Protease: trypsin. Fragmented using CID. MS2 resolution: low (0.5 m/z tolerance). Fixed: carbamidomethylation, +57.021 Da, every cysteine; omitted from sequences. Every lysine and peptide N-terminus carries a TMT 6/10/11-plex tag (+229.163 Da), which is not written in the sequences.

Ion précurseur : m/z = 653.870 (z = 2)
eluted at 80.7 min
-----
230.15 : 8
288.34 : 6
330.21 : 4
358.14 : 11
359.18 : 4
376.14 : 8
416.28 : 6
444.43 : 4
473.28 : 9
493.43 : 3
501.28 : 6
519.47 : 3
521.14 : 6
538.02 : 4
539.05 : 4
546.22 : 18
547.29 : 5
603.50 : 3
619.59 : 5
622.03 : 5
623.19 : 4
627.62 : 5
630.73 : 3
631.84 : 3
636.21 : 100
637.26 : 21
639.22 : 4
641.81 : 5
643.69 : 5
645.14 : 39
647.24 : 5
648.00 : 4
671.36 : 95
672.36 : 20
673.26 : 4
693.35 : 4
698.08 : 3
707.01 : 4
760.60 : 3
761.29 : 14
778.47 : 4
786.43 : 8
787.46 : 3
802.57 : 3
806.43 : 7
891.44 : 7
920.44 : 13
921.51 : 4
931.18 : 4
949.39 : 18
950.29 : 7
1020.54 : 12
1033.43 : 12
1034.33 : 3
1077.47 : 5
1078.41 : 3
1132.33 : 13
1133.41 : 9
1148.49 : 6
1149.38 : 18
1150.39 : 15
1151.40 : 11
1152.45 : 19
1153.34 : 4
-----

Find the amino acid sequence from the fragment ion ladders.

The precursor, m/z 653.870 with charge state 2+, has neutral mass 1305.725 Da.

y fragments, read from the C-terminus, starting with one water and one proton (19.018):
y ion 501.28: +482.26 = residues not identified by this step
y ion 671.36: +170.08 = a gap that may be A + V, or G + L/I (this step gives no order)
y ion 786.43: +115.07 = D
y ion 949.39: +162.96 = Y
Last y ion to MH+: 357.34 = Q with the terminal +229.16

b ions: N-terminus first, starting mass one proton (1.007):
b1 358.14: +357.13 = Q with the terminal +229.16
b2 521.14: +163.00 = Y
b3 636.21: +115.07 = D
b4 693.35: +57.14 = G
b5 806.43: +113.08 = L/I
b ion 920.44: +114.01 = tentatively N, or G + G
b ion 1033.43: +112.99 = L/I
Gap between the last b ion and the whole peptide (MH+, less water): 255.29 = a gap that may be R + V (this step gives no order)

That gives QYDGL<gap 114.01>L<gap 255.29>; these steps do not settle the rest. Read L as L or I.

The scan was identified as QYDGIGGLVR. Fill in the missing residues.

114.01: GG, 114.043 by calculation
255.29: VR, 255.170 by calculation
Calculated mass 1305.724 Da; observed 1305.725 Da.

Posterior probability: 99%
What each peak is: 501.28 is y5+ | 671.36 is y7+ +GI | 786.43 is y8+ +D | 949.39 is y9+ +Y | 358.14 is b1+ +Q | 521.14 is b2+ +Y | 636.21 is b3+ +D | 693.35 is b4+ +G | 806.43 is b5+ +I | 920.44 is b7+ +GG | 1033.43 is b8+ +L | 330.21 is a1+ | 645.14 is p-H2O++ | 637.26 is b3+ M+1 | 672.36 is y7+ M+1 | 787.46 is y8+ M+1 | 921.51 is b7+ M+1 | 950.29 is y9+ M+1 | 1034.33 is b8+ M+1